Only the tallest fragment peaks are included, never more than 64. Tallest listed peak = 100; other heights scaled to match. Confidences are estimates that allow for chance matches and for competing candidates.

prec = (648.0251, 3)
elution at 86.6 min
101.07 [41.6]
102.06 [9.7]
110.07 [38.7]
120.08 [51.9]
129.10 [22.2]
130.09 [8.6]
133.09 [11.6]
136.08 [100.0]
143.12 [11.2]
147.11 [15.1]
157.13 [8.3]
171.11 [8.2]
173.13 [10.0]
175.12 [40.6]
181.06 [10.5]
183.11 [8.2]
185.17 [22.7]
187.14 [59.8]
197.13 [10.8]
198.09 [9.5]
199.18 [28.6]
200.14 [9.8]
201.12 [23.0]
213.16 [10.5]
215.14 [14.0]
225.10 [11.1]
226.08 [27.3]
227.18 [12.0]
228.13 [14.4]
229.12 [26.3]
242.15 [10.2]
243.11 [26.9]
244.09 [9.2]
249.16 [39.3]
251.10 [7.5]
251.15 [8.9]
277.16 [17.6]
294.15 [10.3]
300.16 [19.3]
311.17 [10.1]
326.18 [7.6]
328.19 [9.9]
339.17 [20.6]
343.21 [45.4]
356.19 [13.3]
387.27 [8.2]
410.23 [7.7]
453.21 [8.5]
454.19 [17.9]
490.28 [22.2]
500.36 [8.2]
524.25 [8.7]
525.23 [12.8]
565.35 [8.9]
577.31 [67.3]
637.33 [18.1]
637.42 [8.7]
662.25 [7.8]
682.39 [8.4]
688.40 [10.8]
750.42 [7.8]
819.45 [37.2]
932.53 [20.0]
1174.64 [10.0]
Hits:
1. QNLDALLNQLK[GG]SFPAR	confident
Modifications: a diglycine remnant of ubiquitin on K11 | Molecular formula: C85H140N26O26 | Theoretical neutral mass: 1941.0432 Da | Precursor mass error: +5.3 ppm | Share of listed intensity explained: 54% | Backbone bonds with an ion: 9 of 15 | Protein: Cytoplasmic dynein 1 heavy chain 1 (DYNC1H1, Q14204) | Position in protein: 1361-1376 | Taxon: Homo sapiens | Order not shown by the fragments: Q1-N2, D4-L7, N8-Q9, P14-A15
Annotated peaks: 101.07 a_1; 120.08 imm. F; 175.12 y_1; 199.18 internal-LL-28; 200.14 internal-NL-28; 201.12 internal-LD-28; 225.10 b_2-18; 226.08 b_2-17; 227.18 internal-LL; 228.13 internal-NL; 229.12 internal-LD; 242.15 internal-QL; 243.11 b_2; 300.16 internal-LDA; 326.18 y_3-17; 339.17 b_3-17; 343.21 y_3; 356.19 b_3; 410.23 y_6^2+; 453.21 b_4-18; 454.19 b_4-17; 490.28 y_4; 524.25 b_5-18; 525.23 b_5-17; 577.31 y_5; 637.33 b_6-18; 750.42 b_7-18; 819.45 y_6; 932.53 y_7; 1174.64 y_9

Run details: Taxon: Homo sapiens. Sample details: strain: U2OS; material: cells; treatment: MG132 (proteasome inhibitor); dose: 10 µM; time: 4 h; medium: DMEM with 10% fetal bovine serum; extract: diGly (K-ε-GG) antibody enrichment; fraction: pool P2. Digest: trypsin. Fragmentation by HCD; spectra measured on Q Exactive.